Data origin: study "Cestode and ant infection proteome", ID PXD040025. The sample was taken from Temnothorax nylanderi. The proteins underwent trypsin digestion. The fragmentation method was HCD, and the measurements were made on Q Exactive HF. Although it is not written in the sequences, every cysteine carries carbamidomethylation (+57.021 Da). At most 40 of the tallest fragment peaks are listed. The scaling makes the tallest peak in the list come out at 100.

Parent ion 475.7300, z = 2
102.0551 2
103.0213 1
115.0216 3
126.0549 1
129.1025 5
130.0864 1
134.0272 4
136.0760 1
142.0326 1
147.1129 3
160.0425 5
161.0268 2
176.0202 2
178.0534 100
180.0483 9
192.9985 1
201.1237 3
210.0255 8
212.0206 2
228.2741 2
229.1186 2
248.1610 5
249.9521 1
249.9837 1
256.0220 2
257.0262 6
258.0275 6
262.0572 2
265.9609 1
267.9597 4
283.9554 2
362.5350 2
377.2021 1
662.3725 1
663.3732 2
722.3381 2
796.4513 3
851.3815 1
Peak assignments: y1 = 147.1129, y3 = 377.2021, y6 = 722.3381, y7 = 851.3815, b2 = 229.1186, y1-H2O = 129.1025, y1-NH3 = 130.0864, a2 = 201.1237, Imm-E = 102.0551
Call: VEMDVTEK (prob. 0.90)
Modified residues: none | Chemical formula: C39H67N9O16S | Precursor mass error: +2.9 ppm | Precursor neutral mass: 949.445 Da | Order taken from the database: M3-V5, T6-E7